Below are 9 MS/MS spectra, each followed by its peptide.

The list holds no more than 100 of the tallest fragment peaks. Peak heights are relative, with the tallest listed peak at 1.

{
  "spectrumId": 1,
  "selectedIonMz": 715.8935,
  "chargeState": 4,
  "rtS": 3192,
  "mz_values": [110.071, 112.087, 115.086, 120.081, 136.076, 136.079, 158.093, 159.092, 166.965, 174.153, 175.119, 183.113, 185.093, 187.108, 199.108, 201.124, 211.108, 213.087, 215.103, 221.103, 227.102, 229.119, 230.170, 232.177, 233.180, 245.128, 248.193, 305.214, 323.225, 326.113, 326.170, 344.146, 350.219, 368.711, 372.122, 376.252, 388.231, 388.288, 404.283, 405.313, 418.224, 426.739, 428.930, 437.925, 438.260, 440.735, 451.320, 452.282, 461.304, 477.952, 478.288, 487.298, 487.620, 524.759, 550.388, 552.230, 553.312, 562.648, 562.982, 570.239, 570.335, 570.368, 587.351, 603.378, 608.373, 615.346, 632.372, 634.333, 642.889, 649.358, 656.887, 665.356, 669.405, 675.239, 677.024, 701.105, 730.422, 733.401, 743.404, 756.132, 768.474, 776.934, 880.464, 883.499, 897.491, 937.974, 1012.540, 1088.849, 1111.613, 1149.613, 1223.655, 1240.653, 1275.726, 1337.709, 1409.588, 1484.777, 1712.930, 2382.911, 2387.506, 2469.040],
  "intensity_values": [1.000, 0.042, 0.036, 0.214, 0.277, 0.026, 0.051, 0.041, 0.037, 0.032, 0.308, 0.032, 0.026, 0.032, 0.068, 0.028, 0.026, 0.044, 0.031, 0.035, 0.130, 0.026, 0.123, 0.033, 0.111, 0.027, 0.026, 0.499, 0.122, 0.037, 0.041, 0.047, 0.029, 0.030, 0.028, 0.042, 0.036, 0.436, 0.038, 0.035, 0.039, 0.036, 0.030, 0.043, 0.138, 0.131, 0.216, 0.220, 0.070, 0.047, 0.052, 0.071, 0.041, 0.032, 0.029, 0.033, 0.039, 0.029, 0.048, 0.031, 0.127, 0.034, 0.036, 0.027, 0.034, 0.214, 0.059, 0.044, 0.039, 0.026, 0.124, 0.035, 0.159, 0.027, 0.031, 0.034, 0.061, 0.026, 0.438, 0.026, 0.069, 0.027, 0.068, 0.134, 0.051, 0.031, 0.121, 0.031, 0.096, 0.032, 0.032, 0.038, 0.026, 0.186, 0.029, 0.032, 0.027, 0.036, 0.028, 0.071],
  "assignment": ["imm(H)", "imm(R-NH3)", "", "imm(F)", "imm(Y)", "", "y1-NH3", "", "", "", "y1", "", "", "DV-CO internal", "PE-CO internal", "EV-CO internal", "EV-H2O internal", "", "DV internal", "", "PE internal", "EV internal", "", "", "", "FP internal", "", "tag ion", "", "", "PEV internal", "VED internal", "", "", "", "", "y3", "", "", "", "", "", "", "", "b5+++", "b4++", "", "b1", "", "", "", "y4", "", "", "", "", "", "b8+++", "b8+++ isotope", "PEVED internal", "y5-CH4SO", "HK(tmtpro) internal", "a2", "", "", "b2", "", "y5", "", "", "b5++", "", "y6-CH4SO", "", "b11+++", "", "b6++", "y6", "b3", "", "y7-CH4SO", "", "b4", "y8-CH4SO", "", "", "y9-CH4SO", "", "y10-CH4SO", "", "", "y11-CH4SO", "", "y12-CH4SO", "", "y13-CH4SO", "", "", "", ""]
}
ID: (tmtpro)-FYQHK(tmtpro)FPEVEDVVM(ox)VNVR (strong)
Share of listed intensity explained: 66%
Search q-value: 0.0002
From protein: Eukaryotic translation initiation factor 2 subunit 1 (EIF2S1, P05198)

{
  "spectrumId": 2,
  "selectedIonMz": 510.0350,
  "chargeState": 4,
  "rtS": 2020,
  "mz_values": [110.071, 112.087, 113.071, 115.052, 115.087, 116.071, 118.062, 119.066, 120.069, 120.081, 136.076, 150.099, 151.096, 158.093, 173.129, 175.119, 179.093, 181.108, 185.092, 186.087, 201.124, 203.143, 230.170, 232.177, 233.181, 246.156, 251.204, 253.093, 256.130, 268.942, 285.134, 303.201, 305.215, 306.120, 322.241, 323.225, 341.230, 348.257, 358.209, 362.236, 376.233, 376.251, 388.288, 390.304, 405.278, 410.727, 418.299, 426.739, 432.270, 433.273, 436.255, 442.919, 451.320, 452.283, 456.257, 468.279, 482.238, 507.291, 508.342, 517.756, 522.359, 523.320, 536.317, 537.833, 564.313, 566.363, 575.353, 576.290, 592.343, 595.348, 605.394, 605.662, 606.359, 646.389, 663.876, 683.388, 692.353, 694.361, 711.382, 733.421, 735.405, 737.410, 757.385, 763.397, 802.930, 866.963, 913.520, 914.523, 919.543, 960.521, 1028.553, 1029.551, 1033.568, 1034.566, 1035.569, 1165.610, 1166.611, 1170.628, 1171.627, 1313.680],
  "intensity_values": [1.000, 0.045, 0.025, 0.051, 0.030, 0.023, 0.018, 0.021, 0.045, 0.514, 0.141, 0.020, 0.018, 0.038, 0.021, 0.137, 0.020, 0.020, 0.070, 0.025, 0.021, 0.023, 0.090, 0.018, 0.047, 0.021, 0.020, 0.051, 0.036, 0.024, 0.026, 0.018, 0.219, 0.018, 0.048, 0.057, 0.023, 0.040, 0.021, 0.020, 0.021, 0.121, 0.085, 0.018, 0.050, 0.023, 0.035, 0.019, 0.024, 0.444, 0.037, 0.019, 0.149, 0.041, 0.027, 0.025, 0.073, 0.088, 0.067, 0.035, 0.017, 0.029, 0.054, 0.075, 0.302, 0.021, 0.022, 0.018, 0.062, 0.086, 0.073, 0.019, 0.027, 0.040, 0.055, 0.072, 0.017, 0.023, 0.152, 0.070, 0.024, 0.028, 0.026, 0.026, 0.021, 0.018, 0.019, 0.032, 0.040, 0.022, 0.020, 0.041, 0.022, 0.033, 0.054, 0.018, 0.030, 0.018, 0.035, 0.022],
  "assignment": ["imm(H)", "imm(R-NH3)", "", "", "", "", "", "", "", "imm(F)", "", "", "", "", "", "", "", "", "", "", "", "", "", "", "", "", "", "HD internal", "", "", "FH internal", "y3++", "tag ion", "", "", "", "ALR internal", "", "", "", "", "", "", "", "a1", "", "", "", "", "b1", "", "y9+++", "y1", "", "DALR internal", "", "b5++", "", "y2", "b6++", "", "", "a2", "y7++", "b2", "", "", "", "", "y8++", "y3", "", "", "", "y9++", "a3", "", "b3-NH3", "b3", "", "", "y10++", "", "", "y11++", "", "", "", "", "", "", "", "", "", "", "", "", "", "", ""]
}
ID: (tmtpro)-QMFHDALREPGK(tmtpro) (very strong)
Share of listed intensity explained: 59%
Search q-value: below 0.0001
From protein: Interferon regulatory factor 2-binding protein 1 (IRF2BP1, Q8IU81)

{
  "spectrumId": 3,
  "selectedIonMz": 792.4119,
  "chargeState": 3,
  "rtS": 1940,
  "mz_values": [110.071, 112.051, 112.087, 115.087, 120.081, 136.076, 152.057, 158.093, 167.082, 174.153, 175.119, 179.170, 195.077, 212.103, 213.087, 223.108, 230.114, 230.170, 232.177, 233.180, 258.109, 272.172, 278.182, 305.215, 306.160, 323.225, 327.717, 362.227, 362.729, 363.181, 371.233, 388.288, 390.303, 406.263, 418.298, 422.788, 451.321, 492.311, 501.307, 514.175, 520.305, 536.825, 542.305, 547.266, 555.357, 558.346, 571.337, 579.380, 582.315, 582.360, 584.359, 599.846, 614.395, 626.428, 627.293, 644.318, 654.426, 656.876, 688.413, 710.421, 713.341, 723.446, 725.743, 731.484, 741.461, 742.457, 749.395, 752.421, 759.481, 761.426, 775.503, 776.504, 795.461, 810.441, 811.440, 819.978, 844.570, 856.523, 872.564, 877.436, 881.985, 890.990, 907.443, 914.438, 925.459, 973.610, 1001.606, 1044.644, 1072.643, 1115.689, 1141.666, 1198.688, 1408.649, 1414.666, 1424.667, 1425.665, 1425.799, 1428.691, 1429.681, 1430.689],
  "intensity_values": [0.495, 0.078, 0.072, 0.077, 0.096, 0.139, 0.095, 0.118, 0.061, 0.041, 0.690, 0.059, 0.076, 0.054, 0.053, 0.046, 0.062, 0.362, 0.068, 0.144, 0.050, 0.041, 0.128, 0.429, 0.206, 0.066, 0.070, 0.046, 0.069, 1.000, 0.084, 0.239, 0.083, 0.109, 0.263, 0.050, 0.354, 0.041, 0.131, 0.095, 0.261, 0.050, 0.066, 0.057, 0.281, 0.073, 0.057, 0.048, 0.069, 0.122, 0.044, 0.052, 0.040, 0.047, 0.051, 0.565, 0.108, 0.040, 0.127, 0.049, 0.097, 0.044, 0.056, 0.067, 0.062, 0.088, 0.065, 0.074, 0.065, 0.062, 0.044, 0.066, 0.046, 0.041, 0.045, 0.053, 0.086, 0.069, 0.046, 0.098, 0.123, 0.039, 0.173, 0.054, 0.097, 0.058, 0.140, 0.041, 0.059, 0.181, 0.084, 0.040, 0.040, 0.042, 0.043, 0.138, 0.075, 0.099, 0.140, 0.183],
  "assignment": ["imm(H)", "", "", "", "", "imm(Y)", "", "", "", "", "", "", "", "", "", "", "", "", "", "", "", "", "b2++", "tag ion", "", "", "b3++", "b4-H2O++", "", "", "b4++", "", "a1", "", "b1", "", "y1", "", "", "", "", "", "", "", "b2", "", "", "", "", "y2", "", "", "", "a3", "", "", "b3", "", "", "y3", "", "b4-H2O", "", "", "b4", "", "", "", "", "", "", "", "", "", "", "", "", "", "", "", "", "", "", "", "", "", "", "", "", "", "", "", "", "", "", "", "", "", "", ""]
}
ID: (tmtpro)-IHVSYQETQQM(ox)QMK(tmtpro) (very strong)
Share of listed intensity explained: 24%
From protein: Kinectin (KTN1, Q86UP2)

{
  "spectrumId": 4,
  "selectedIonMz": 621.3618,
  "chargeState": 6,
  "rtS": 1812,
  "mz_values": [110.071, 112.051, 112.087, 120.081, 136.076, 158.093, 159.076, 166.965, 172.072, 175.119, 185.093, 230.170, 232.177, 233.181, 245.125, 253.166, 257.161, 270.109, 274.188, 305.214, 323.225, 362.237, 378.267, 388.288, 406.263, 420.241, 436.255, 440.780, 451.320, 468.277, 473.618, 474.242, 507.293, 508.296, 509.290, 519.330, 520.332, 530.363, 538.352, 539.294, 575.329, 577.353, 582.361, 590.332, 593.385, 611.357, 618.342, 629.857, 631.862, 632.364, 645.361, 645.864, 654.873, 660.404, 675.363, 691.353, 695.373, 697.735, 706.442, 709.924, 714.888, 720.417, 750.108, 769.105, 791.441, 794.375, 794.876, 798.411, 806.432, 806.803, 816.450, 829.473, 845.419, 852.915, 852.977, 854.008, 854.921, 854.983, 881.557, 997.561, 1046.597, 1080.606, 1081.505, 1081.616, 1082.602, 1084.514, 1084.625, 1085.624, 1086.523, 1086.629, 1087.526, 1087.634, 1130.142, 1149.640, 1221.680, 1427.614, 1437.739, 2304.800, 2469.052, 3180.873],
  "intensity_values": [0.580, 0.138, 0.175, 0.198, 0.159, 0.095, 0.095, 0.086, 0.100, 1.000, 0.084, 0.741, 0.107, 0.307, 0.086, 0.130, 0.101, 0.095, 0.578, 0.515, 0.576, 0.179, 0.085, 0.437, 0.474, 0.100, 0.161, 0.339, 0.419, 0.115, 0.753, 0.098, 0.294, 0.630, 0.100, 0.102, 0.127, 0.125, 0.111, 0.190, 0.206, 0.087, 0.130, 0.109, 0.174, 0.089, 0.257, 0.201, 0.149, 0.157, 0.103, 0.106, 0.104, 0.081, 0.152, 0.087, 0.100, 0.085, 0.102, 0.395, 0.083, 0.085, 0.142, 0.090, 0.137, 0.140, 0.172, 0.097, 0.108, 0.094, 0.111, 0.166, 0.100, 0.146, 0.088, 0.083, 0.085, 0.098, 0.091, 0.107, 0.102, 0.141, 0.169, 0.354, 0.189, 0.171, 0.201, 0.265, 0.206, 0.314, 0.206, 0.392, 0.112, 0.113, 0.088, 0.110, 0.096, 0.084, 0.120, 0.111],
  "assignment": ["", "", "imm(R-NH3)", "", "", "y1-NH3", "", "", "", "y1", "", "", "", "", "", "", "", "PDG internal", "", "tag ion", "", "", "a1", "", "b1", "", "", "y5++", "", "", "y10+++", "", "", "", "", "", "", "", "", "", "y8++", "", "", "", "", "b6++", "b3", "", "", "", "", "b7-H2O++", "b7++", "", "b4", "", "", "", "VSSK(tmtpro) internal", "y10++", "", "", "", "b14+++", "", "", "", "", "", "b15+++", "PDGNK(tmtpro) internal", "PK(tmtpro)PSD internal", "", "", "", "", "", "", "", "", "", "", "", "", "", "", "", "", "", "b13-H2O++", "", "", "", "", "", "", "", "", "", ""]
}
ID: (tmtpro)-TPDGNK(tmtpro)SPAPK(tmtpro)PSDLRPGDVSSK(tmtpro)R (strong)
Share of listed intensity explained: 29%
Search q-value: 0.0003
From protein: Caldesmon (CALD1, Q05682)

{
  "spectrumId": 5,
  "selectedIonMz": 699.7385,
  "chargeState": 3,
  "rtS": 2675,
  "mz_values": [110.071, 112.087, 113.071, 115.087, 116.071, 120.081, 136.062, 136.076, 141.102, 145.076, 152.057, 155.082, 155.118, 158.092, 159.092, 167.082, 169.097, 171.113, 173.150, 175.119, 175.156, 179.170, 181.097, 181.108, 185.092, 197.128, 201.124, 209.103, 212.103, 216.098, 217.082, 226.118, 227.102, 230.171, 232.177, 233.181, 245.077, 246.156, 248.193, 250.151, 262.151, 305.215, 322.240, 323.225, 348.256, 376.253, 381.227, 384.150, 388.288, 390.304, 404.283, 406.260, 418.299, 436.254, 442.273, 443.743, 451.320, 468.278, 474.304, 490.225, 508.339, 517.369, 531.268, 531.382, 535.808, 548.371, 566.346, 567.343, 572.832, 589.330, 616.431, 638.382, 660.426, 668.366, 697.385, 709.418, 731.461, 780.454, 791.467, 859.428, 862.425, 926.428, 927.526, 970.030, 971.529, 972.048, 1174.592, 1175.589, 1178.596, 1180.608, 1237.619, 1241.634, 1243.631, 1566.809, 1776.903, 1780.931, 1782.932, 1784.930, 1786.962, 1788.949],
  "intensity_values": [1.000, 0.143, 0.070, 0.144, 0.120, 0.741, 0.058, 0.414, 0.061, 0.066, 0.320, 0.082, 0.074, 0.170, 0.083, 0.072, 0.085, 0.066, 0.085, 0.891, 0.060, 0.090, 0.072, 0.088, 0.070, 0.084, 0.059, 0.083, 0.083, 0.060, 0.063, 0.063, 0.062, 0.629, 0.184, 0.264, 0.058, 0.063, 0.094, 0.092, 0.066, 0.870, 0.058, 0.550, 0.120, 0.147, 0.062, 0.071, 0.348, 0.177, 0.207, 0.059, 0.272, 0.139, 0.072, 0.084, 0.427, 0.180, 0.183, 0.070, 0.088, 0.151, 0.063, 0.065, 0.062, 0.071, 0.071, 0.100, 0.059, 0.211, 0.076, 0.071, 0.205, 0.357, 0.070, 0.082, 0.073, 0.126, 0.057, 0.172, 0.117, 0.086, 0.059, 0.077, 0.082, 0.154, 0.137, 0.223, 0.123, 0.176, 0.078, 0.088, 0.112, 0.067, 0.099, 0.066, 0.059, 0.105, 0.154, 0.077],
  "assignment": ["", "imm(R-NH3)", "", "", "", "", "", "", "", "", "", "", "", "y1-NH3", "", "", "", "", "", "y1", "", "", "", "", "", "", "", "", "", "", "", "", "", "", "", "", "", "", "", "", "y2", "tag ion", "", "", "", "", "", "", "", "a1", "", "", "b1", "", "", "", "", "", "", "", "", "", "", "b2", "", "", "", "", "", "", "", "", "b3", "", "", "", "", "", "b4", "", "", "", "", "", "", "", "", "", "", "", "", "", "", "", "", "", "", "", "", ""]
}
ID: (tmtpro)-ILEMQNELK(tmtpro)QSR (strong)
Share of listed intensity explained: 19%
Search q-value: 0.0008
From protein: Protein bicaudal D homolog 1 (BICD1, Q96G01)

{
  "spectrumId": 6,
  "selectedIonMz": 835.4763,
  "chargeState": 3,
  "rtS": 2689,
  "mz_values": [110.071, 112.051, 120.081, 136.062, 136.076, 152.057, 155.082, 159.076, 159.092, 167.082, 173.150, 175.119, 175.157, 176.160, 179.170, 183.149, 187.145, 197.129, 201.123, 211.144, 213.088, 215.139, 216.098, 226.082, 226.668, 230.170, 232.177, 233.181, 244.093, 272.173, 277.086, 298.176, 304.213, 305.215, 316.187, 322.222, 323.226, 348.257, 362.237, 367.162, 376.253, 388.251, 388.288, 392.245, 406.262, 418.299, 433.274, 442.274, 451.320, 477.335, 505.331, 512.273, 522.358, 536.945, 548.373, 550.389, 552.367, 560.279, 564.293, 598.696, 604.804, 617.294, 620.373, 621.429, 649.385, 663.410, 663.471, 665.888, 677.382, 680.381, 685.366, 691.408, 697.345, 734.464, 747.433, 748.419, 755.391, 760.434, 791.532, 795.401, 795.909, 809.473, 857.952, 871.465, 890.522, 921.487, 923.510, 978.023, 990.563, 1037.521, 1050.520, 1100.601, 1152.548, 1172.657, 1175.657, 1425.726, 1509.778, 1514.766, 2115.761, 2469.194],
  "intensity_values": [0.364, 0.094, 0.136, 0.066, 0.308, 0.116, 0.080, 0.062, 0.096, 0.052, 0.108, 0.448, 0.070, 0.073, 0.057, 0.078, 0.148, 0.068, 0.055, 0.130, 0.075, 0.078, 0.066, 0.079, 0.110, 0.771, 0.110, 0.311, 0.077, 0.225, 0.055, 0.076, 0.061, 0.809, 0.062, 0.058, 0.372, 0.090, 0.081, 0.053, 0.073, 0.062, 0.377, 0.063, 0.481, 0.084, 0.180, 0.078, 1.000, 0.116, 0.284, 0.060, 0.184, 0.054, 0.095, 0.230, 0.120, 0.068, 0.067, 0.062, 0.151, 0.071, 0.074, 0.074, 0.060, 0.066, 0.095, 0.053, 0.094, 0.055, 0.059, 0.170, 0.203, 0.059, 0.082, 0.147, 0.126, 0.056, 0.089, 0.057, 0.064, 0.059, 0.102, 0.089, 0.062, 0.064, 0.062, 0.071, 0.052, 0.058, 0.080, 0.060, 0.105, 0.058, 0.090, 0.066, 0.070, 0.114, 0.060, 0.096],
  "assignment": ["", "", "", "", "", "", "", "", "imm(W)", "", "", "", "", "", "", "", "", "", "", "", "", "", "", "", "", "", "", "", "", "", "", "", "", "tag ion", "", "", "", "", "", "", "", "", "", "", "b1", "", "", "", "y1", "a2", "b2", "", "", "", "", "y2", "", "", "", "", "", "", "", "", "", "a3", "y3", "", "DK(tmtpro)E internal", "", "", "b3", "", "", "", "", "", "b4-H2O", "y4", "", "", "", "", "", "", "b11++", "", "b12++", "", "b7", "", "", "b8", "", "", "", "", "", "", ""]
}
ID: (tmtpro)-TVWSSGDDK(tmtpro)EQLVK(tmtpro) (very strong)
Share of listed intensity explained: 29%
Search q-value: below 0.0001
From protein: Kunitz-type protease inhibitor 2 (SPINT2, O43291)

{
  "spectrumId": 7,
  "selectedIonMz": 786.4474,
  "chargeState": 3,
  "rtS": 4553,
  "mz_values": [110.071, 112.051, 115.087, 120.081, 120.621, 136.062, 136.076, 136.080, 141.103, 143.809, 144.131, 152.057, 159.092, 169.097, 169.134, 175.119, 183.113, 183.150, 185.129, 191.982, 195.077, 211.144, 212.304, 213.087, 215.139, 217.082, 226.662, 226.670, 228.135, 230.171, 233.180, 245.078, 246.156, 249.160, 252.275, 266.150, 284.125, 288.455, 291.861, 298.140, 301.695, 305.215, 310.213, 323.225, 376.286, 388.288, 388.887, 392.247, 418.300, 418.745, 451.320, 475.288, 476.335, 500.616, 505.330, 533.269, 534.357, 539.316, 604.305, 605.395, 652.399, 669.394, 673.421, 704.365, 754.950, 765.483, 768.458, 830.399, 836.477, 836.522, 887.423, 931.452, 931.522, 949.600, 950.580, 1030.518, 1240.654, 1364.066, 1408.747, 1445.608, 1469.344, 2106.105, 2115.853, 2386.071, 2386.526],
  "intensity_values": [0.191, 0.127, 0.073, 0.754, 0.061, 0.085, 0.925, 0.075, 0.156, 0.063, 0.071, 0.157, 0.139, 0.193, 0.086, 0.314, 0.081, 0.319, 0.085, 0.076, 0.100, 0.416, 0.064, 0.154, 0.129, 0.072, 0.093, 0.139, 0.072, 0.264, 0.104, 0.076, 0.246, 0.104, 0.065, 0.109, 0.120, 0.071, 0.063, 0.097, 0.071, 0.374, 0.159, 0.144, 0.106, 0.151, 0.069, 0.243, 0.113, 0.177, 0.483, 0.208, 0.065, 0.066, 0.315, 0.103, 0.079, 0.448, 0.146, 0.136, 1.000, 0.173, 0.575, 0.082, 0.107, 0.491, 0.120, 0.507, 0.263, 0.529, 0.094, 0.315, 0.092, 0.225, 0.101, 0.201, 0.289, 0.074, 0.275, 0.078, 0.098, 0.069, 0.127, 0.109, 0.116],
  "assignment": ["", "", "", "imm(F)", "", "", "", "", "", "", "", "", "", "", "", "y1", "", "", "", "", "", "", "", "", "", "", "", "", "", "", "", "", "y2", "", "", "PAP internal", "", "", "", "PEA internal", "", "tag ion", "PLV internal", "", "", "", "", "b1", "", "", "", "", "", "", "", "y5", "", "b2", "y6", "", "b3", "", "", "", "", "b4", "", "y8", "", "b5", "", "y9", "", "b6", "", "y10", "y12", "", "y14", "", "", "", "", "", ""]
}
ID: (tmtpro)-SFLLALPAPLVTPEASAEAR (very strong)
Share of listed intensity explained: 42%
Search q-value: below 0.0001
From protein: Phosphatidylinositol 3-kinase regulatory subunit beta (PIK3R2, O00459)

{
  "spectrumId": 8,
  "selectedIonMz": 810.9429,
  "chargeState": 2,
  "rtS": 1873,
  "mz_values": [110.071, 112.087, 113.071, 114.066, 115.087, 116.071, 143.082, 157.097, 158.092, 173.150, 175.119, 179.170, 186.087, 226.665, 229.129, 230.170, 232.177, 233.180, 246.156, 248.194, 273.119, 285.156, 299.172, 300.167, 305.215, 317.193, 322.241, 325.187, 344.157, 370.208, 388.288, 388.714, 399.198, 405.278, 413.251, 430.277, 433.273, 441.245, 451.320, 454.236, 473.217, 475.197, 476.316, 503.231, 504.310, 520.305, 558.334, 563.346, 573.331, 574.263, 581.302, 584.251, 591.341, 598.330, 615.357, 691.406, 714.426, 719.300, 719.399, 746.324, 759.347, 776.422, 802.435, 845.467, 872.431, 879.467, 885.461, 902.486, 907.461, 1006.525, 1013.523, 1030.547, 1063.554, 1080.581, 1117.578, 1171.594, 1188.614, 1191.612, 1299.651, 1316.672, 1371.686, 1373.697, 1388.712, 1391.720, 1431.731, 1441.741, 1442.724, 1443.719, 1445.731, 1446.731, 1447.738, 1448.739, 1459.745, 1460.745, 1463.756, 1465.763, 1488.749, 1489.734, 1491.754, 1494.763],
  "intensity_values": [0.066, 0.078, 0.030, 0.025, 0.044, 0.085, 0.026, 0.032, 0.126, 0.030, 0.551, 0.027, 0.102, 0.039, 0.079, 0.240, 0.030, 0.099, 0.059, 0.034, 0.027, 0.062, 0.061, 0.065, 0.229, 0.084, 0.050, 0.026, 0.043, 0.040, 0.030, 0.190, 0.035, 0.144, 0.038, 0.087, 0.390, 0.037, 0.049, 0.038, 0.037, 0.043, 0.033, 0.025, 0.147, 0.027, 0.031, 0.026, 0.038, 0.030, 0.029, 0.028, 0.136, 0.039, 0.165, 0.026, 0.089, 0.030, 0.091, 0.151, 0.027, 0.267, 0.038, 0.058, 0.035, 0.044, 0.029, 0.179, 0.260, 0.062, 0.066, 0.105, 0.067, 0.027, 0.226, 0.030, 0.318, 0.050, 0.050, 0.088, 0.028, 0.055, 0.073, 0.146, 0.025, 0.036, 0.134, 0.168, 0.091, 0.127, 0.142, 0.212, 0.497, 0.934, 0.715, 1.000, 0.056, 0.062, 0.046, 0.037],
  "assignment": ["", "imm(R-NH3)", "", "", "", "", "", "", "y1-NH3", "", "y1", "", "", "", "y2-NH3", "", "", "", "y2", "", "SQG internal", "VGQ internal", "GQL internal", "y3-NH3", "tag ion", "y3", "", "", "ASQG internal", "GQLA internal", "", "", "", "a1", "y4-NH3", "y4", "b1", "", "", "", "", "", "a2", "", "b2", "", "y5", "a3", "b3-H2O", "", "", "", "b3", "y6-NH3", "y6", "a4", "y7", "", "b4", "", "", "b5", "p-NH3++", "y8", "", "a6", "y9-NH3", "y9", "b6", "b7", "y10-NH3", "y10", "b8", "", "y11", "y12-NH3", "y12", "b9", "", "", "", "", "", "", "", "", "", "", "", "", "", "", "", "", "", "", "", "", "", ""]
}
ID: (tmtpro)-QASQGMVGQLAAR (very strong)
Share of listed intensity explained: 42%
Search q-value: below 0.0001
From protein: RuvB-like 2 (RUVBL2, Q9Y230)

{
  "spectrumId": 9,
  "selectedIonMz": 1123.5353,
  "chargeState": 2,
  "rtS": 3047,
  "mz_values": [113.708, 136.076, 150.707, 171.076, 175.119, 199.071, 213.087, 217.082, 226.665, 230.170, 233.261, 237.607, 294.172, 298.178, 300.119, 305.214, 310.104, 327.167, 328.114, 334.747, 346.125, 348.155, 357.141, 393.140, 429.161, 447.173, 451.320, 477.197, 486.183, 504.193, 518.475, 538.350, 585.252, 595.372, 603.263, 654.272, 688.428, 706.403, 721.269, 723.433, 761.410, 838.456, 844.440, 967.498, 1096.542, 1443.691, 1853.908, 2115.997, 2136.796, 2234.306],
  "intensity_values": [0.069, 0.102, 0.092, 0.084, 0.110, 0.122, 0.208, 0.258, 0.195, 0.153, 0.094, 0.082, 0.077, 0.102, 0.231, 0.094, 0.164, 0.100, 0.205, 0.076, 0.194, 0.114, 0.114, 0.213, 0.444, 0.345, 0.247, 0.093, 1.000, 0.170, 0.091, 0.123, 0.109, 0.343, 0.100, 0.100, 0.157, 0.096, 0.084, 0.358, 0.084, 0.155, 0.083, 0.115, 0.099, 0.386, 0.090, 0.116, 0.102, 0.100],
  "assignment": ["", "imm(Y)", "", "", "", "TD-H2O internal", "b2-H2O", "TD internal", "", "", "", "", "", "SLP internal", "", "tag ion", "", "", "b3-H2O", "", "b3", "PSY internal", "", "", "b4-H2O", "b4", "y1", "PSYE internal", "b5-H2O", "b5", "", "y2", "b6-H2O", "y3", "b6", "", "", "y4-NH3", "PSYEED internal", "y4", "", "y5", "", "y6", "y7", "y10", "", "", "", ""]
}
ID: (ac)-STDTGVSLPSYEEDQGSK(tmtpro) (very strong)
Share of listed intensity explained: 67%
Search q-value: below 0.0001
From protein: HIG1 domain family member 1A, mitochondrial (HIGD1A, Q9Y241)

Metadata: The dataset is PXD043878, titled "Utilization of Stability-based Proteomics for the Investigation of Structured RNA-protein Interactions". Source organism: Homo sapiens. Conditions of this sample: strain: LNCaP; material: nuclear lysate. Proteins were proteolysed with trypsin. The instrument was Orbitrap Exploris 480, and the fragmentation method was HCD.